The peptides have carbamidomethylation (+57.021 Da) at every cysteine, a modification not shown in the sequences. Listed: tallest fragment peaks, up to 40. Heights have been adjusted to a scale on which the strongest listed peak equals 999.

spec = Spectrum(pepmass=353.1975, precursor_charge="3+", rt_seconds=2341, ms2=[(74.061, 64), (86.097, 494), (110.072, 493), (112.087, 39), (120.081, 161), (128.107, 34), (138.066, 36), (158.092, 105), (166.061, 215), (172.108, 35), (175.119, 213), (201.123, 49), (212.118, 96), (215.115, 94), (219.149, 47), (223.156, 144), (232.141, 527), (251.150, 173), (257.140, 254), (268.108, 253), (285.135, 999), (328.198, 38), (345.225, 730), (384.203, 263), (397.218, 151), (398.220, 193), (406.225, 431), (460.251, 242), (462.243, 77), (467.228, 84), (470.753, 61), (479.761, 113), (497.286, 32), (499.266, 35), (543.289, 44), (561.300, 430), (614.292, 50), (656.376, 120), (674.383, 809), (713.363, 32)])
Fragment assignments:
- 175.119: y1 +R
- 232.141: y2 +G
- 345.225: y3 +L
- 460.251: y4 +D
- 561.300: y5 +T
- 674.383: y6 +L
- 406.225: y7^2+ +H
- 479.761: y8^2+ +F
- 384.203: b3 +VFH
- 497.286: b4 +L
- 713.363: b6 +TD
- 158.092: y1-NH3
- 215.115: y2-NH3
- 328.198: y3-NH3
- 543.289: y5-H2O
- 656.376: y6-H2O
- 397.218: y7-H2O^2+
- 470.753: y8-H2O^2+
- 219.149: a2
- 223.156: internal HL-CO
- 251.150: internal HL
- 257.140: internal FH-CO
- 285.135: internal FH
- 398.220: internal FHL
- 467.228: internal HLTD
- 499.266: internal FHLT
- 74.061: immonium T
- 86.097: immonium L/I
- 110.072: immonium H
- 112.087: immonium R-NH3
- 120.081: immonium F
Peptide candidates:
1) VFHLTDLGR [0.99]
Mods: none
Monoisotopic mass: 1056.5716 Da
Cleavages seen: 8 of 8
From protein: PadR-like family Transcriptional regulator (FRAAL1119, Q0RRN4)
Residues: 192-200
Protein's organism: Frankia alni
Stretches of unproven order: none

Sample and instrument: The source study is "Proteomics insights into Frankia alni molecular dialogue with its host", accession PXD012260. The material is from Frankia alni ACN14a. Experimental condition: strain: ACN14a. The enzyme used for digestion was trypsin. Recorded on Q Exactive.